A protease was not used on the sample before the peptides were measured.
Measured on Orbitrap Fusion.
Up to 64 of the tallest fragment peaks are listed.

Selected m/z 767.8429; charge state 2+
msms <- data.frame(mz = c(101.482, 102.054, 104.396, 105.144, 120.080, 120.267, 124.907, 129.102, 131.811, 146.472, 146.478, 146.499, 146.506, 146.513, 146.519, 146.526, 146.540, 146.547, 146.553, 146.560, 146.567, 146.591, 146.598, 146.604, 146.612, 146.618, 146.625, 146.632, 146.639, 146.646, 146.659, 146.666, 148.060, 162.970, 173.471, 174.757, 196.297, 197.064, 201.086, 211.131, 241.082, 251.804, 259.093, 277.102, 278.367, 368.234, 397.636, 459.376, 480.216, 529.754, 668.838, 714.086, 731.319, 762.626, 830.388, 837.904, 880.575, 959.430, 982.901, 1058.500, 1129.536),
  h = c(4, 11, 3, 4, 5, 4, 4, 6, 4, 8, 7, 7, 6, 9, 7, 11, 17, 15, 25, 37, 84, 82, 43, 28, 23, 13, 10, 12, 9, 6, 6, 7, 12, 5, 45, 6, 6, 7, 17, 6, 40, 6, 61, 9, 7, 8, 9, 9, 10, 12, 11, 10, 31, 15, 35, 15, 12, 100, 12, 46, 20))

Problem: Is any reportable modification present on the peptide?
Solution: No, none.

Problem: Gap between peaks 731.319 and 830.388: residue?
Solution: Observed difference: 99.069. Matching residue: valine (V). Residue mass: 99.068.

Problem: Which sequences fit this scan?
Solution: DGSEDKVVEVAEEE
Chance of being right: 99%

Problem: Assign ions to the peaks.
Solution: {"102.054": "imm(E)", "148.060": "y1", "259.093": "y2-H2O", "277.102": "y2", "480.216": "b9^2", "529.754": "b10^2", "731.319": "b7", "830.388": "b8", "959.430": "b9", "1058.500": "b10", "1129.536": "b11"}

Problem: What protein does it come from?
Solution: Amyloid-beta precursor protein (APP, P05067), residues 219 to 232.

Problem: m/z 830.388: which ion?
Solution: For m/z 830.388, the assignment is b8: the first 8 residues (DGSEDKVV), charge 1+.

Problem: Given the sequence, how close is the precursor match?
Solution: The m/z should be 767.8414 in theory, so the error is +2.0 ppm.

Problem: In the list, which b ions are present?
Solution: b7, b8, b9, b10 and b11.